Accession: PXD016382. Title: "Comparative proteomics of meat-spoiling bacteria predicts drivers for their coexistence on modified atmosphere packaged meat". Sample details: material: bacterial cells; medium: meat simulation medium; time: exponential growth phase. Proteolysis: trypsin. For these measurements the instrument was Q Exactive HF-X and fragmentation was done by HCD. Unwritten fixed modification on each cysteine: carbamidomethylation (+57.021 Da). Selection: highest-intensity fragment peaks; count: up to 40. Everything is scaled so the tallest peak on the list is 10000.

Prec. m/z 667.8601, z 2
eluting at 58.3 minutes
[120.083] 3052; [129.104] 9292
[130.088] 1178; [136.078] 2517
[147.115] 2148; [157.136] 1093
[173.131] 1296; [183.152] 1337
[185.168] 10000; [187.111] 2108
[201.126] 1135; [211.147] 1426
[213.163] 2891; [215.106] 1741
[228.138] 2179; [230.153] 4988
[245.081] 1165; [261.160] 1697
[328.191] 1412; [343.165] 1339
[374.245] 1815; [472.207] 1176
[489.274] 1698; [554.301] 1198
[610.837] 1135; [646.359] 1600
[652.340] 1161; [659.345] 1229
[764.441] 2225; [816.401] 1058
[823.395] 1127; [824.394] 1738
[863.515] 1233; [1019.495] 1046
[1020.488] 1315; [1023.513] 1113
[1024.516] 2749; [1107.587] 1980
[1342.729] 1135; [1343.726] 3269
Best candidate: (carb)-AIDEVFKDINK (confidence 85%) / none of these (confidence 15%)
Theoretical neutral mass: 1333.6878 Da; Mass error: +13.4 ppm; Organism: Brochothrix thermosphacta
Peak labels: 120.08 imm(F) | 129.10 y1-H2O | 130.09 y1-NH3 | 147.12 y1 | 228.14 b2 | 261.16 y2 | 343.17 b3 | 374.25 y3 | 472.21 b4 | 489.27 y4 | 554.30 y9++ | 610.84 y10++ | 659.35 p-NH3++ | 764.44 y6 | 863.52 y7 | 1107.59 y9